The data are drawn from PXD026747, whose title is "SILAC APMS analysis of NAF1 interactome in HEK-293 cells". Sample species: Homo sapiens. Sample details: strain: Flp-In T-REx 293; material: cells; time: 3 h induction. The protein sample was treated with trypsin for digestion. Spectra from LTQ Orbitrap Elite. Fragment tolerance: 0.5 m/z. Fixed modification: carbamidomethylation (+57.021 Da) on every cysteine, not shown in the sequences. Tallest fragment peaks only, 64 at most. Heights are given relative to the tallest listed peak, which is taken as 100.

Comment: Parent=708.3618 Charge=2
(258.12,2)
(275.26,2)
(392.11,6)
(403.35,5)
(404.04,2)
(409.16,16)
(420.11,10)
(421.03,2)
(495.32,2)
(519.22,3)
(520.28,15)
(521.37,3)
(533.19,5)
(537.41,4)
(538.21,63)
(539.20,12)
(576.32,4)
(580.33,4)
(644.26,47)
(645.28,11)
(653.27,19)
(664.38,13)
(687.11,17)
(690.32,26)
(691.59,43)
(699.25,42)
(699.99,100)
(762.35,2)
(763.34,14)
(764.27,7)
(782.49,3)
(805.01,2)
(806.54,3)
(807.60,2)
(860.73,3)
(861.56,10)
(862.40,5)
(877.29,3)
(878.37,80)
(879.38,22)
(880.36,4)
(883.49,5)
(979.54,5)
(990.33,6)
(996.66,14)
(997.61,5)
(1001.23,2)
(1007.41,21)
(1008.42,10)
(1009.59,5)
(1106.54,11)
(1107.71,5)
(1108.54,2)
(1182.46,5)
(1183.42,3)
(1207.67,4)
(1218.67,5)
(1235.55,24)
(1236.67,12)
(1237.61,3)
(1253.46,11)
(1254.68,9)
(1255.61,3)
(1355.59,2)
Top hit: R(+6.02)AGELTEDEVER(+6.02) (confident)
Elemental formula: C44[13C]12H94N18O24
Calculated monoisotopic mass: 1414.7091 Da
Error: -0.0 ppm
Matched intensity: 51%
Bonds covered: 9 of 11
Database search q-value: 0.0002
Protein's organism: Homo sapiens
Precursor neutral mass: 1414.709 Da
Labelled peaks: 409.16 y3, 538.21 y4, 653.27 y5, 883.49 y7, 1182.46 y10, 1253.46 y11, 420.11 b4, 533.19 b5, 763.34 b7, 878.37 b8, 1007.41 b9, 1106.54 b10, 1235.55 b11, 520.28 y4-H2O, 990.33 b9-NH3, 699.25 prec-H2O^2, 421.03 b4 isotope, 521.37 y4-H2O isotope, 539.20 y4 isotope, 879.38 b8 isotope, 1008.42 b9 isotope, 1107.71 b10 isotope, 1183.42 y10 isotope, 1236.67 b11 isotope